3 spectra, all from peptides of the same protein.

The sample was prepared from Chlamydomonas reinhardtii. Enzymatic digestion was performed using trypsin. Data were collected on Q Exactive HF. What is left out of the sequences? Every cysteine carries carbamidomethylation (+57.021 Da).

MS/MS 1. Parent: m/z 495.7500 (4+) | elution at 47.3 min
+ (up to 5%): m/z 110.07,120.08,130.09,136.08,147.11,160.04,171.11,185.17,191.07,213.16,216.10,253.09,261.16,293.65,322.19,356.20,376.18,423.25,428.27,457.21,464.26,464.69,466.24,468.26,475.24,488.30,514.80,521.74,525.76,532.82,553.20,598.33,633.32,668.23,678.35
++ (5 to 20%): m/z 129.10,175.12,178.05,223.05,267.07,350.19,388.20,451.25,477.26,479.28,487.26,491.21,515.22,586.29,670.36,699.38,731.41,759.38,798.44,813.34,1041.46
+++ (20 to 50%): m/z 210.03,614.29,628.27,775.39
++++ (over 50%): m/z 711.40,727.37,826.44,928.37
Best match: IGEGRDVIVIDNAHDDGGK, high
Labelled peaks:
| m/z | ion |
|---|---|
| 147.11 | y(1) |
| 261.16 | y(3) |
| 376.18 | y(4) |
| 491.21 | y(5) |
| 628.27 | y(6) |
| 928.37 | y(9) |
| 464.69 | y(9)++ |
| 1041.46 | y(10) |
| 171.11 | b(2) |
| 727.37 | b(7) |
| 129.10 | y(1)-H2O |
| 130.09 | y(1)-NH3 |
| 699.38 | a(7) |
| 110.07 | immonium H |

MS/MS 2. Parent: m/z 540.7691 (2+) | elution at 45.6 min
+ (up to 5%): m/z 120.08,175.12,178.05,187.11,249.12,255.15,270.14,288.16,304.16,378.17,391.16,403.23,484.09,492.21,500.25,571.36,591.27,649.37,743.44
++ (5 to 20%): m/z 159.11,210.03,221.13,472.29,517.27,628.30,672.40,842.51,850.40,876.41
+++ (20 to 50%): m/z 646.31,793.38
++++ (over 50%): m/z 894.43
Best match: SVTFENVER, high
Labelled peaks:
| m/z | ion |
|---|---|
| 175.12 | y(1) |
| 304.16 | y(2) |
| 403.23 | y(3) |
| 517.27 | y(4) |
| 646.31 | y(5) |
| 793.38 | y(6) |
| 894.43 | y(7) |
| 187.11 | b(2) |
| 288.16 | b(3) |
| 500.25 | y(4)-NH3 |
| 876.41 | y(7)-H2O |
| 270.14 | b(3)-H2O |
| 159.11 | a(2) |
| 221.13 | int(TF-CO) |
| 249.12 | int(TF) |
| 378.17 | int(TFE) |
| 492.21 | int(TFEN) |
| 120.08 | immonium F |

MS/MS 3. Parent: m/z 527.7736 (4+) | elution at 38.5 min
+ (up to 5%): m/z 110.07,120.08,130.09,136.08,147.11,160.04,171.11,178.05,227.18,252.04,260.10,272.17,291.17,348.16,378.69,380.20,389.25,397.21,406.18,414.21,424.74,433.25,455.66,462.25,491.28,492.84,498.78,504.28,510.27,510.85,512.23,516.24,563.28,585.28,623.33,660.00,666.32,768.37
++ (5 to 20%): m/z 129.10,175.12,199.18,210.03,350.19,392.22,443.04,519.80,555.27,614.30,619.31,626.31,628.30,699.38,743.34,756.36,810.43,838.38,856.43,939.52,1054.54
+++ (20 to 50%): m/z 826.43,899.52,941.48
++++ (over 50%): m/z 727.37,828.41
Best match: IGEGRDVIVIDNAHDDGGKK, high
Labelled peaks:
| m/z | ion |
|---|---|
| 147.11 | y(1) |
| 389.25 | y(4) |
| 504.28 | y(5) |
| 619.31 | y(6) |
| 756.36 | y(7) |
| 378.69 | y(7)++ |
| 414.21 | y(8)++ |
| 585.28 | y(11)++ |
| 171.11 | b(2) |
| 628.30 | b(6) |
| 727.37 | b(7) |
| 939.52 | b(9) |
| 129.10 | y(1)-H2O |
| 130.09 | y(1)-NH3 |
| 626.31 | y(12)-NH3++ |
| 699.38 | a(7) |
| 1054.54 | precursor++ |
| 110.07 | immonium H |

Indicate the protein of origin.
Ras-related protein YPTC6 (YPTC6, Q39572).

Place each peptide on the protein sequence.
SVTFENVER (97-105), IGEGRDVIVIDNAHDDGGK (191-209), IGEGRDVIVIDNAHDDGGKK (191-210).

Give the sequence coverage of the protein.
29 of 216 residues (13%).